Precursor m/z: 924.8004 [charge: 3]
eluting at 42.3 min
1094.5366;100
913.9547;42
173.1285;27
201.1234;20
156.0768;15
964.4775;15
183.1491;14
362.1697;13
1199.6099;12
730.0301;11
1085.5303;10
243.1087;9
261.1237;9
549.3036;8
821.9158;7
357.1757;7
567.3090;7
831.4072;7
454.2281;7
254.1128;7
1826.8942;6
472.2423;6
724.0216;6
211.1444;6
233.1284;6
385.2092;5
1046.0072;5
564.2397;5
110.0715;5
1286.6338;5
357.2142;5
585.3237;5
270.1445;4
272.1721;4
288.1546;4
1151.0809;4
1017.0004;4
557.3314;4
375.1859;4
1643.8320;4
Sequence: TVSSPIPYTPSPSSSRPISPGLSYASH
Estimated confidence: 99%
PTMs: none
Elemental formula: C123H190N32O41
Monoisotopic mass: 2771.3766 Da
Error: +1.0 ppm
Share of listed intensity explained: 89%
Bonds covered: 13 of 26
From protein: Coiled-coil domain-containing protein 6 (CCDC6, Q16204)
Species: Homo sapiens
Measured neutral mass: 2771.379 Da
Order taken from the database: T1-V2, P10-S11, P12-S19, P20-L22, S23-A25
Fragment matches: y(1) at 156.0768; y(2) at 243.1087; y(5) at 564.2397; y(8) at 831.4072; y(16)^2 at 821.9158; y(18) at 1826.8942; y(18)^2 at 913.9547; y(19)^2 at 964.4775; y(20)^2 at 1046.0072; y(21)^2 at 1094.5366; y(22)^2 at 1151.0809; y(23)^2 at 1199.6099; y(25)^2 at 1286.6338; b(2) at 201.1234; b(3) at 288.1546; b(4) at 375.1859; b(5) at 472.2423; b(6) at 585.3237; y(21)-H2O^2 at 1085.5303; b(3)-H2O at 270.1445; b(4)-H2O at 357.1757; b(5)-H2O at 454.2281; b(6)-H2O at 567.3090; a(2) at 173.1285; a(6) at 557.3314; internal-PI-CO at 183.1491; internal-PI at 211.1444; internal-PY-CO at 233.1284; internal-PY at 261.1237; internal-PYT at 362.1697; internal-SSPI at 385.2092; immonium H at 110.0715

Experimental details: Biological source: Homo sapiens. Fragmentation = HCD.